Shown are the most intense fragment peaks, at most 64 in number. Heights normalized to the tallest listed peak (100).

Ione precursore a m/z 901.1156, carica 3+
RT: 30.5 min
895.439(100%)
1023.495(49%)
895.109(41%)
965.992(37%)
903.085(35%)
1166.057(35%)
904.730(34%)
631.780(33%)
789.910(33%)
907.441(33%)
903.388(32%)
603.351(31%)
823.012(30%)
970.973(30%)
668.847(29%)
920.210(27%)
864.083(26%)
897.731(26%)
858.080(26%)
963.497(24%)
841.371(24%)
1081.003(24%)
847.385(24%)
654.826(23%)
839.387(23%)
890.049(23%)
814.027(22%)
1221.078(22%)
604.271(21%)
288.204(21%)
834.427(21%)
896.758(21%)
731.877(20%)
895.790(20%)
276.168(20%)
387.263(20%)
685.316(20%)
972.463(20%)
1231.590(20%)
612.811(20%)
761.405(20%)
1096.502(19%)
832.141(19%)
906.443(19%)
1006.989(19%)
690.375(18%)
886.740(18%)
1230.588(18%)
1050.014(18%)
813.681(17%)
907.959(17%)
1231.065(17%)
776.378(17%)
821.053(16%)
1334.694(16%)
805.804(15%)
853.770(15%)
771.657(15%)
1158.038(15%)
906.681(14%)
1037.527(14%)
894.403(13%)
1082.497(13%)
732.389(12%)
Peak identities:
288.204: y2 +LR
603.351: y5 +SEV
690.375: y6 +S
761.405: y7 +A
1037.527: y9 +FE
965.992: y17^2
1023.495: y18^2 +D
1081.003: y19^2 +D
1166.057: y21^2 +GI
1230.588: y22^2 +E
1334.694: b12
731.877: b13^2 +Q
906.443: b16^2 +DSF
970.973: b17^2 +E
1050.014: b19^2 +AS
1158.038: b21^2 +SE
895.109: p-H2O^3
895.439: p-NH3^3
Rank 1: IKEGIDDAKHNLQDSFEASSEVLR (99%)
Elemental formula: C115H185N33O42
Calculated mass: 2700.3355 Da
Precursor mass error: -3.9 ppm
Explained intensity: 34%
Bonds covered: 14 of 23
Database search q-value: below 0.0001
Observed mass: 2700.325 Da
Order taken from the database: I1-K2, G4-I5, A8-L12, D14-S15, S20-E21, L23-R24

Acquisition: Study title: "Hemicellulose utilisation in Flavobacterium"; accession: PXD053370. The sample derives from Flavobacterium sp. F52. The sample: strain: DSM2064 (UW101); material: whole cells; medium: minimal A medium with glucose. Proteolytic enzyme: trypsin. Mass spectrometer used: Orbitrap Fusion.